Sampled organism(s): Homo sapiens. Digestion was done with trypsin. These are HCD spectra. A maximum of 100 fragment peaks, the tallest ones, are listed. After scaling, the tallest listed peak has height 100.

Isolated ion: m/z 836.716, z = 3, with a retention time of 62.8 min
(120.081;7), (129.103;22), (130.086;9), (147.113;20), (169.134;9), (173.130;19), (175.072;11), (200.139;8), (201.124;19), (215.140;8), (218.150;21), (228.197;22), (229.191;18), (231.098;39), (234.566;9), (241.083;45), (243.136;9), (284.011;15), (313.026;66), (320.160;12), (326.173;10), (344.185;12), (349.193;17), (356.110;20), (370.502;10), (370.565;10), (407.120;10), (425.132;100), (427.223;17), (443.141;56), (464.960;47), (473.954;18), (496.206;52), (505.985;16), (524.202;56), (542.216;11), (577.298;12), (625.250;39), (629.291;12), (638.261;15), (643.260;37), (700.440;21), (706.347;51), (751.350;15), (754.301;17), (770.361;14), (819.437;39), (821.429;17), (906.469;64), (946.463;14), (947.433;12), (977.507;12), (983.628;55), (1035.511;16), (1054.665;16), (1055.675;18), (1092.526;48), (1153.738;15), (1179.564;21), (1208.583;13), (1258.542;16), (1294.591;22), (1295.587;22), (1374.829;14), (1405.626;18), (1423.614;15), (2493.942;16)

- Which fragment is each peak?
  147.113 -> y1 +K, 218.150 -> y2 +A, 349.193 -> y3 +M, 577.298 -> y5 +DL, 706.347 -> y6 +E, 819.437 -> y7 +L, 906.469 -> y8 +S, 1035.511 -> y9 +E, 1092.526 -> y10 +G, 1179.564 -> y11 +S, 1294.591 -> y12 +D, 1423.614 -> y13 +E, 241.083 -> b2 +(-17.03)-QE, 356.110 -> b3 +D, 443.141 -> b4 +S, 542.216 -> b5 +V, 643.260 -> b6 +T, 129.103 -> y1-18, 130.086 -> y1-17, 200.139 -> y2-18, 201.124 -> y2-17, 1405.626 -> y13-18, 425.132 -> b4-18, 524.202 -> b5-18, 625.250 -> b6-18, 754.301 -> b7-18, 215.140 -> LT internal, 231.098 -> TE internal, 243.136 -> EL internal, 326.173 -> TEL-18 internal, 344.185 -> TEL internal, 1295.587 -> y12 isotope

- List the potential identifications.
  #1 (-17.03)-QEDSVTELTVEDSGESLEDLMAK, 99%

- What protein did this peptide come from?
  Ubiquitin-like modifier-activating enzyme 5 (UBA5, Q9GZZ9), residues 378 to 400.

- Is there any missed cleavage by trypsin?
  It has none.

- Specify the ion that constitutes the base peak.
  That's b4-18 at m/z 425.132, in other words the first 4 residues (QEDS), charge 1+ after loss of water.